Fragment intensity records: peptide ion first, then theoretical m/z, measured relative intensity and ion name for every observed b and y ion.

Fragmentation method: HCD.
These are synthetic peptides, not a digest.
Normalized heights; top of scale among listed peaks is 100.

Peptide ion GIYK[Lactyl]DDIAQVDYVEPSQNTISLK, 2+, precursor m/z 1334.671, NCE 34
(147.113,19) (y1)
(334.176,12) (b3)
(347.229,32) (y3)
(460.313,14) (y4)
(534.292,8) (b4)
(561.361,18) (y5)
(649.319,14) (b5)
(675.404,25) (y6)
(803.462,10) (y7)
(877.430,6) (b7)
(890.494,8) (y8)
(987.547,100) (y9)
(1116.589,27) (y10)
(1215.658,11) (y11)
(1378.721,12) (y12)
(1493.748,17) (y13)
(1592.817,7) (y14)

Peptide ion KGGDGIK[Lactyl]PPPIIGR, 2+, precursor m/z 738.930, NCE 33
(175.119,7) (y1)
(186.124,2) (b2)
(232.140,3) (y2)
(243.145,2) (b3)
(345.224,2) (y3)
(358.172,14) (b4)
(375.237,1) (y7++)
(413.227,1) (b8++)
(415.194,2) (b5)
(461.753,1) (b9++)
(475.295,1) (y8++)
(528.278,11) (b6)
(555.361,4) (y5)
(652.414,10) (y6)
(728.394,26) (b7)
(749.467,100) (y7)
(825.446,2) (b8)
(922.499,1) (b9)
(949.583,30) (y8)
(1062.667,4) (y9)
(1119.688,18) (y10)
(1132.636,2) (b11)
(1234.715,3) (y11)
(1245.720,2) (b12)
(1291.737,3) (y12)
(1302.742,1) (b13)
(1348.758,12) (y13)

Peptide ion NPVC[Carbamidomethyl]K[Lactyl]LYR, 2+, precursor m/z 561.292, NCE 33
(175.119,100) (y1)
(212.103,28) (b2)
(311.171,36) (b3)
(338.182,76) (y2)
(451.266,100) (y3)
(651.382,63) (y4)

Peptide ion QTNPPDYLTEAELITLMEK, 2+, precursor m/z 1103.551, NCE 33
(147.113,29) (y1)
(230.114,40) (b2)
(276.155,24) (y2)
(344.156,15) (b3)
(407.196,32) (y3)
(520.280,27) (y4)
(621.328,52) (y5)
(639.336,7) (y11++)
(734.412,16) (y6)
(847.496,16) (y7)
(883.450,8) (y15++)
(931.976,100) (y16++)
(976.538,10) (y8)
(1047.575,21) (y9)
(1176.618,13) (y10)
(1277.666,35) (y11)
(1390.750,27) (y12)
(1553.813,8) (y13)
(1668.840,11) (y14)
(1765.893,31) (y15)
(1862.946,16) (y16)

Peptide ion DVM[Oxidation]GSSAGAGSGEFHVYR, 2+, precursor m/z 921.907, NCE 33
(175.119,51) (y1)
(215.103,26) (b2)
(338.182,34) (y2)
(362.138,36) (b3)
(419.159,20) (b4)
(437.251,25) (y3)
(574.310,33) (y4)
(994.474,30) (y8)
(1051.496,68) (y9)
(1122.533,33) (y10)
(1179.554,100) (y11)
(1250.591,46) (y12)
(1337.623,51) (y13)
(1424.655,22) (y14)
(1481.677,34) (y15)

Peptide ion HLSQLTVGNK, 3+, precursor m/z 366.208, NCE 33
(147.113,100) (y1)
(251.150,62) (b2)
(261.156,58) (y2)
(290.166,17) (b5++)
(318.177,94) (y3)
(338.182,16) (b3)
(466.241,60) (b4)
(518.293,26) (y5)
(579.325,57) (b5)

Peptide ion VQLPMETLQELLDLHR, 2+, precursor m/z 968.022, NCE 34
(175.119,34) (y1)
(228.134,100) (b2)
(312.178,9) (y2)
(341.218,15) (b3)
(425.262,34) (y3)
(438.271,6) (b4)
(540.289,14) (y4)
(653.373,11) (y5)
(766.457,21) (y6)
(797.917,14) (y13++)
(854.459,6) (y14++)
(895.500,25) (y7)
(1023.558,29) (y8)
(1136.642,22) (y9)
(1237.690,29) (y10)
(1366.733,20) (y11)
(1497.773,10) (y12)
(1594.826,58) (y13)
(1707.910,9) (y14)

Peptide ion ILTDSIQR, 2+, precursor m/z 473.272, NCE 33
(175.119,12) (y1)
(227.175,14) (b2)
(303.178,3) (y2)
(328.223,1) (b3)
(360.188,1) (y6++)
(416.262,3) (y3)
(503.294,40) (y4)
(618.321,20) (y5)
(719.368,100) (y6)
(832.452,26) (y7)

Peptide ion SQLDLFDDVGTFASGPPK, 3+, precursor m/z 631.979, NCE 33
(147.113,17) (y1)
(216.098,82) (b2)
(244.166,11) (y2)
(329.182,16) (b3)
(341.218,58) (y3)
(352.192,4) (y7++)
(398.240,36) (y4)
(444.209,30) (b4)
(485.272,46) (y5)
(556.309,53) (y6)
(557.293,20) (b5)
(703.377,44) (y7)
(704.361,16) (b6)
(804.425,25) (y8)
(819.388,8) (b7)
(861.446,100) (y9)
(934.415,17) (b8)
(960.515,9) (y10)
(1190.569,9) (y12)

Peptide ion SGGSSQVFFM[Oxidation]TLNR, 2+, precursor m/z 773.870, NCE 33
(145.061,14) (b2)
(175.119,100) (y1)
(202.082,64) (b3)
(289.114,5) (b4)
(289.162,5) (y2)
(503.294,9) (y4)
(504.205,5) (b6)
(603.273,4) (b7)
(629.816,5) (y10++)
(650.329,11) (y5)
(730.354,10) (y13++)
(797.397,14) (y6)
(944.466,24) (y7)
(1043.534,8) (y8)

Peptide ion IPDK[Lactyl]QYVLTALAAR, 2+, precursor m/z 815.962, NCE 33
(175.119,19) (y1)
(211.144,9) (b2)
(246.156,6) (y2)
(317.193,12) (y3)
(326.171,8) (b3)
(430.277,10) (y4)
(501.314,14) (y5)
(526.287,14) (b4)
(602.362,30) (y6)
(653.380,2) (y11++)
(654.346,11) (b5)
(715.446,63) (y7)
(759.420,59) (y13++)
(814.515,63) (y8)
(817.409,8) (b6)
(916.477,10) (b7)
(977.578,100) (y9)
(1105.636,65) (y10)
(1305.753,19) (y11)
(1420.779,40) (y12)
(1517.832,10) (y13)

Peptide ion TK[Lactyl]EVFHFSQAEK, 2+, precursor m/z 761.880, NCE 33
(147.113,40) (y1)
(276.155,16) (y2)
(302.171,90) (b2)
(347.193,22) (y3)
(407.708,5) (b6++)
(423.709,4) (y7++)
(431.214,100) (b3)
(475.251,7) (y4)
(530.282,20) (b4)
(546.777,6) (y9++)
(562.283,32) (y5)
(588.788,4) (b9++)
(611.299,4) (y10++)
(709.352,50) (y6)
(711.357,16) (y11++)
(814.409,15) (b6)
(846.410,59) (y7)
(961.478,16) (b7)
(993.479,62) (y8)
(1048.510,10) (b8)
(1092.547,37) (y9)
(1176.568,12) (b9)
(1221.590,70) (y10)
(1247.605,13) (b10)
(1376.648,10) (b11)